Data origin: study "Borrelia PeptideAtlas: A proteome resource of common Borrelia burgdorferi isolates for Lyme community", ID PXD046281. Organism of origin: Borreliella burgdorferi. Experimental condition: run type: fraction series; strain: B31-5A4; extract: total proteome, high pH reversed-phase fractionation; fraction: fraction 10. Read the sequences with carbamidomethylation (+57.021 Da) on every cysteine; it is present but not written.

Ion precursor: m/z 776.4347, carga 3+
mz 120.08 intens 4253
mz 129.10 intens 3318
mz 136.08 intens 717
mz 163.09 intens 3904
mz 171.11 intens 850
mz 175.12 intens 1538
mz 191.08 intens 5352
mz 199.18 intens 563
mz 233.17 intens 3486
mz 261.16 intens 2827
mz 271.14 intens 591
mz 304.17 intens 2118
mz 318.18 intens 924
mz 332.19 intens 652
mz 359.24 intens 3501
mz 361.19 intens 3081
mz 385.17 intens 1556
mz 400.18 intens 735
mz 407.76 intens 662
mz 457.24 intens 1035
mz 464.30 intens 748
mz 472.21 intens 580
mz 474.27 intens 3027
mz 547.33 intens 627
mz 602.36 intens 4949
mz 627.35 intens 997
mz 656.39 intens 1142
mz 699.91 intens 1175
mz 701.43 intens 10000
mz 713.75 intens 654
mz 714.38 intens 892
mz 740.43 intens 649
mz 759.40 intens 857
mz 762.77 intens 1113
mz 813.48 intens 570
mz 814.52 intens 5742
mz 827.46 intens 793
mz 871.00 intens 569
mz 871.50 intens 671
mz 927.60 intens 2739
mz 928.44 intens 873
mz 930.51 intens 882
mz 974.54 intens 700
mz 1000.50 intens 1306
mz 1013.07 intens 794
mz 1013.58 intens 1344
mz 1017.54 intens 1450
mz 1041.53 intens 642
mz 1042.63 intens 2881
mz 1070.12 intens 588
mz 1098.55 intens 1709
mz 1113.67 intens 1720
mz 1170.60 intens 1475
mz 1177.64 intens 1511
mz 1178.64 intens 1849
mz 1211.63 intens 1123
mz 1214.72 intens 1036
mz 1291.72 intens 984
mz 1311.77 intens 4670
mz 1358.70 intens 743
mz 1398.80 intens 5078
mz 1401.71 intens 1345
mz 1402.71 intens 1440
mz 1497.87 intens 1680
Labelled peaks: {"175.12": "y1", "359.24": "y3", "474.27": "y4", "602.36": "y5", "701.43": "y6", "814.52": "y7", "407.76": "y7^2+", "927.60": "y8", "464.30": "y8^2+", "1042.63": "y9", "1113.67": "y10", "1214.72": "y11", "1311.77": "y12", "656.39": "y12^2+", "1398.80": "y13", "699.91": "y13^2+", "1497.87": "y14", "813.48": "y15^2+", "871.00": "y16^2+", "1013.07": "y19^2+", "457.24": "y4-NH3", "740.43": "y14-H2O^2+", "332.19": "a3", "171.11": "internal-LG", "385.17": "internal-PTAD", "400.18": "internal-GLND", "120.08": "imm F", "871.50": "y16^2+ isotope", "1013.58": "y19^2+ isotope"}
First choice: [Acetyl]-FLGLNDKVSPTADLIVKDAIR
Probability: 99%
Alternatives: none found
Molecular formula: C105H175N27O32
Calculated monoisotopic mass: 2326.2896 Da
Error: -3.2 ppm
Intensity explained: 56%
Bond coverage: 16 of 20
Observed mass: 2326.282 Da
Stretches of unproven order: F1-L2, G3-N5, A19-I20